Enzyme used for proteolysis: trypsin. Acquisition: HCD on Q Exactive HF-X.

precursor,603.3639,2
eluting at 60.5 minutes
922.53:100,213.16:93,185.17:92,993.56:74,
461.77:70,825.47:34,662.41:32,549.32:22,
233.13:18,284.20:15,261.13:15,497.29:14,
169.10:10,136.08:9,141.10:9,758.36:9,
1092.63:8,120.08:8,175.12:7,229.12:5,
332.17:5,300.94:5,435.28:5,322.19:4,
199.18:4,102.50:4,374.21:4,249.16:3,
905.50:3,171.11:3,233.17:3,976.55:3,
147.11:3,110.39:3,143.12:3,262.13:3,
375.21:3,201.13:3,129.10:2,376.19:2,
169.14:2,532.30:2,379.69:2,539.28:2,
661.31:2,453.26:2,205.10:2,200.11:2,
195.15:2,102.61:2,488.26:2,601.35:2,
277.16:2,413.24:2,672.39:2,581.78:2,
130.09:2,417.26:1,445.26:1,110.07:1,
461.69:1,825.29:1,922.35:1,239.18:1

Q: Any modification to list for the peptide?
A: No.

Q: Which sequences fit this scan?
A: IVAPYLNLFR - 0.99

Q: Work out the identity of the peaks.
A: y1 175.12, y2 322.19, y3 435.28, y4 549.32, y5 662.41, y6 825.47, y6++ 413.24, y7 922.53, y7++ 461.77, y8 993.56, y8++ 497.29, y9 1092.63, b2 213.16, b3 284.20, y4-NH3 532.30, y7-NH3 905.50, y7-NH3++ 453.26, b2-H2O 195.15, a2 185.17, internal AP-CO 141.10, internal VA-CO 143.12, internal AP 169.10, internal VA 171.11, internal PY-CO 233.13, internal YL-CO 249.16, internal PY 261.13, internal YL 277.16, internal APY 332.17, internal PYL 374.21, internal NLF 375.21, internal PYLN 488.26, imm F 120.08, imm Y 136.08